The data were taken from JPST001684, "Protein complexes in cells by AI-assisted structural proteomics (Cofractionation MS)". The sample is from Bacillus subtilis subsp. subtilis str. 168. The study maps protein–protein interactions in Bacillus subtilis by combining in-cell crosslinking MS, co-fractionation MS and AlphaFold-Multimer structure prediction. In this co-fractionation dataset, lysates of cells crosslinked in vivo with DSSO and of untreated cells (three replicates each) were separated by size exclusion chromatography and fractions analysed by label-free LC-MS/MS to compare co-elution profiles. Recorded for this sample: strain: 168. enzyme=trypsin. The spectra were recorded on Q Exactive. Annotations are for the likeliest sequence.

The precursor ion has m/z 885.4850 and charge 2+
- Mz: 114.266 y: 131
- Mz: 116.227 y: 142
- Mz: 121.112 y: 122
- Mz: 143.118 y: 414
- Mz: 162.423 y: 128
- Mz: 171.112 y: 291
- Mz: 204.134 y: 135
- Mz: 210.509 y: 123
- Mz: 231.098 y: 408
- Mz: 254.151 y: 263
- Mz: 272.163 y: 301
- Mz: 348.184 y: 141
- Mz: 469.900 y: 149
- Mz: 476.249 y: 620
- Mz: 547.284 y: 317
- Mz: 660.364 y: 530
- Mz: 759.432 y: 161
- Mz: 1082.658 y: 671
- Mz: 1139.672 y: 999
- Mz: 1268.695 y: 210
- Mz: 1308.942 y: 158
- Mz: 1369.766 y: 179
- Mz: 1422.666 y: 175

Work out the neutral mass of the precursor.
Result 1768.955 Da; calc: (m/z − 1.00728) × 2.

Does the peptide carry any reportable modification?
No.

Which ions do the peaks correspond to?
y2: 204.134
y4: 348.184
y6: 476.249
y7: 547.284
y8: 660.364
y9: 759.432
y12: 1082.658
y13: 1139.672
y15: 1369.766
b2: 171.112
b3: 272.163
b3-H2O: 254.151
a2: 143.118
internal TE: 231.098

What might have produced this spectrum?
AVTETEGPLLVLAGAGSGK
Conf.: 0.99